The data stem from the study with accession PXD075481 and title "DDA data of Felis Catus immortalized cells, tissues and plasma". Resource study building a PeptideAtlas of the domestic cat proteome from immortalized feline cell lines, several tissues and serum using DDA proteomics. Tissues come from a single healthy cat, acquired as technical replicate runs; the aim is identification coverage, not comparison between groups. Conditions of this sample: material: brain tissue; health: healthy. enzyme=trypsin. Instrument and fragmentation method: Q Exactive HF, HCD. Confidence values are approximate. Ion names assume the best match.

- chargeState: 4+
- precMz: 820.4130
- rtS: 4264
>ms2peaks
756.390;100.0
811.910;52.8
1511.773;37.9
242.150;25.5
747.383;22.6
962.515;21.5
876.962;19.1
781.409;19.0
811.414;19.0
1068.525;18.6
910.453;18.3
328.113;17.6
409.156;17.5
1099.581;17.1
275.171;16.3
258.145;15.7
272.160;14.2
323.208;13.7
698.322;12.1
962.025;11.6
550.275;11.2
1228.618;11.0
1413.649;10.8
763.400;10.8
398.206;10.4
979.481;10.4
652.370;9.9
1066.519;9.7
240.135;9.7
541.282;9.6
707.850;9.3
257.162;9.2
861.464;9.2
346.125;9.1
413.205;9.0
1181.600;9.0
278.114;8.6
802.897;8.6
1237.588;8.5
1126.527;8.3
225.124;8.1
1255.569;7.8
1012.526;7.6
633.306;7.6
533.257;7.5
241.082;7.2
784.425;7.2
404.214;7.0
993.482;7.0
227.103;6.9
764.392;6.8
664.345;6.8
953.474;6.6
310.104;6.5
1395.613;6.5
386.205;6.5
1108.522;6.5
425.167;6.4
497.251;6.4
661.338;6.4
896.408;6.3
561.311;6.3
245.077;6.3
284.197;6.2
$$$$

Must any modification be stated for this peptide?
No, nothing to report.

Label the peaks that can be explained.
{"y2": 275.171, "y3": 404.214, "y4": 533.257, "y7": 861.464, "y8": 962.515, "y9": 1099.581, "y10": 1228.618, "y11(2+)": 664.345, "y13": 1511.773, "y13(2+)": 756.390, "y15(2+)": 876.962, "y17(2+)": 962.025, "y18(2+)": 1012.526, "b3": 346.125, "b7": 781.409, "b10": 1126.527, "b11": 1255.569, "b13": 1413.649, "y2-H2O": 257.162, "y2-NH3": 258.145, "y3-H2O": 386.205, "y9-H2O(2+)": 541.282, "y13-H2O(2+)": 747.383, "b3-H2O": 328.113, "b4-H2O": 425.167, "b7-H2O": 763.400, "b7-NH3": 764.392, "b9-H2O": 979.481, "b10-H2O": 1108.522, "b13-H2O": 1395.613, "b13-H2O(2+)": 698.322, "internal-EP": 227.103, "internal-IQ": 242.150, "internal-DE": 245.077, "internal-TGI": 272.160, "internal-GII": 284.197, "internal-PPK": 323.208, "internal-PSVE": 413.205, "internal-PPKLTD": 652.370}

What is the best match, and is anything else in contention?
ESEPPKLTDEETGIIQPSVEHTLSKEEQK [99%]

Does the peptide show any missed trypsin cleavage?
2 missed, following K6 and K25.

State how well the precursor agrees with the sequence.
Since the calculated m/z is 820.4123, the error works out to +0.8 ppm.

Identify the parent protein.
Microtubule-associated protein (MAP2, A0ABI7YUH5), residues 622 to 650.

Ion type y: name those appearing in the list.
y2, y3, y4, y7, y8, y9, y10, y11, y13, y15, y17 and y18.